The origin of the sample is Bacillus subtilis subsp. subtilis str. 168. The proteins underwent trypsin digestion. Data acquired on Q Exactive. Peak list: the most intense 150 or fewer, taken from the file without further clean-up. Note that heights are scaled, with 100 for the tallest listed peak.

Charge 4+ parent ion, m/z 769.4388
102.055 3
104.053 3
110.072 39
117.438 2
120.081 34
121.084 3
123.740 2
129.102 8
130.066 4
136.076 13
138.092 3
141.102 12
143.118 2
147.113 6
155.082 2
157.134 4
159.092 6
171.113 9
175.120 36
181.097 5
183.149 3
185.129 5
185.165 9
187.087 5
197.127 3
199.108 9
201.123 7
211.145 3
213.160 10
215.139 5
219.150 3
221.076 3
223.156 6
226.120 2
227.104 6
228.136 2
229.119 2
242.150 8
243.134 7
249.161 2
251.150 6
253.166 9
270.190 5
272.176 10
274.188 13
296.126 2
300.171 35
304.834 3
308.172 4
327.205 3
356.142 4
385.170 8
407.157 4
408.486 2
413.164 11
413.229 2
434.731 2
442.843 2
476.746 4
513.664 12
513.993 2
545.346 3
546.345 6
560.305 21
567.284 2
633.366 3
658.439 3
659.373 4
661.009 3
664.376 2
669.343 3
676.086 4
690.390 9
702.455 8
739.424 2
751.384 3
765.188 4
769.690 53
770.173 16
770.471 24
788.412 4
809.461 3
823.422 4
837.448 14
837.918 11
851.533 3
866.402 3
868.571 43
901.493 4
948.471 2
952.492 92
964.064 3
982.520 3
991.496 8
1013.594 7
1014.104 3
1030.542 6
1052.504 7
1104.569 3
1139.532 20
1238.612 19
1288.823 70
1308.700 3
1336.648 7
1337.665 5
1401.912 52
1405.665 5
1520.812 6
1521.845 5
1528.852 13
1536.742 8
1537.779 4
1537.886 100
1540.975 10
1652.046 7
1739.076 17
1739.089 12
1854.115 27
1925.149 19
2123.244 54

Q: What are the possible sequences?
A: IRLYSGFDPTADSLHIGHLLPILTLRR
Match probability: 0.99

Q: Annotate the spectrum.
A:
m/z 952.492: b8
m/z 1288.823: y11
m/z 2123.244: y19
m/z 1401.912: y12
m/z 868.571: y7
m/z 110.072: Imm-H
m/z 175.120: y1
m/z 120.081: Imm-F
m/z 1854.115: y16
m/z 1925.149: y17
m/z 1739.076: y15
m/z 837.448: b7
m/z 136.076: Imm-Y
m/z 513.664: y13³⁺
m/z 199.108: PT internal
m/z 253.166: b2-NH3
m/z 690.390: b6
m/z 171.113: IG internal
m/z 385.170: DPTA internal
m/z 1536.742: b14
m/z 201.123: SL internal
m/z 1652.046: y14
m/z 1013.594: y18²⁺
m/z 1336.648: b12
m/z 546.345: b4
m/z 223.156: LH-CO internal
m/z 251.150: LH internal
m/z 215.139: LT internal
m/z 181.097: PT-H2O internal
m/z 1405.665: b13-H2O
m/z 270.190: b2
m/z 765.188: precursor-NH3⁴⁺
m/z 308.172: HIG internal
m/z 407.157: SGFD internal
m/z 476.746: b8²⁺
m/z 1014.104: y18²⁺+i
m/z 211.145: LP internal
m/z 121.084: Imm-F+i
m/z 658.439: y5
m/z 851.533: y7-NH3
m/z 183.149: LP-CO internal
m/z 633.366: b5
m/z 661.009: b18³⁺
m/z 197.127: LT-H2O internal
m/z 545.346: y4
m/z 809.461: a7
m/z 143.118: IG-CO internal
m/z 567.284: b10-NH3²⁺

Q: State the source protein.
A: Tyrosine--tRNA ligase 1 (tyrS1, P22326), residues 32 to 58.

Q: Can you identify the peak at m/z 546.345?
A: m/z 546.345 is labelled b4, which refers to the first 4 residues (IRLY), charge 1+.

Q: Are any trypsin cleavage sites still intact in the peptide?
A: 2, C-terminal to R2 and R26.

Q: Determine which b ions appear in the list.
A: b2, b4, b5, b6, b7, b8, b12, b14 and b18.